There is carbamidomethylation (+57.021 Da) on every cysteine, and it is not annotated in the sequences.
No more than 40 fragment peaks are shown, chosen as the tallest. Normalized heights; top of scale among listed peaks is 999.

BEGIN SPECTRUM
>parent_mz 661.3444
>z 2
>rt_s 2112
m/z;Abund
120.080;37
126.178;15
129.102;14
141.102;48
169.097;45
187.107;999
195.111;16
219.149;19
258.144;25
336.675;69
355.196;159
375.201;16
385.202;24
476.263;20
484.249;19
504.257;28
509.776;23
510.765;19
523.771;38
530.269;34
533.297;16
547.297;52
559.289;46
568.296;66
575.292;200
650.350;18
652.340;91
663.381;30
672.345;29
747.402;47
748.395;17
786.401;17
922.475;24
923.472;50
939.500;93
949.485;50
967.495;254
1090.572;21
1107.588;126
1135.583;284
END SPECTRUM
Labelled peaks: y2 +PA at 187.107; y3 +A at 258.144; y4 +P at 355.196; y7 +PPT at 650.350; y8 +P at 747.402; b4 at 504.257; b5 +A at 575.292; b6 +P at 672.345; b6(2+) at 336.675; b7(2+) +P at 385.202; b9 +PT at 967.495; b9(2+) at 484.249; b11 +PA at 1135.583; b11(2+) at 568.296; y2-H2O at 169.097; b9-H2O at 949.485; b10-H2O(2+) at 523.771; b11-H2O(2+) at 559.289; a4 at 476.263; a5 at 547.297; a9 at 939.500; a11 at 1107.588; precursor-H2O(2+) at 652.340; PP internal at 195.111
Proposed sequence: RPSYAPPPTPAPA
Conf.: very strong, 99%
Mods: none
Error: -6.3 ppm
Share of listed intensity explained: 87%
Bond coverage: 7 of 12
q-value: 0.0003
From protein: SWI/SNF-related matrix-associated actin-dependent regulator of chromatin subfamily E member 1 (SMARCE1, Q969G3)
Species: Homo sapiens
Order not fixed by the main ion series: R1-Y4, P8-T9, P12-A13

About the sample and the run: The sample is from Homo sapiens. Sample details: strain: Expi293F; material: purified recombinant PBAF complex bound to acetylated nucleosome; treatment: DSS cross-linking with ADP-BeF3. The digesting enzyme was trypsin. Tandem mass spectra were obtained on Q Exactive by means of HCD fragmentation.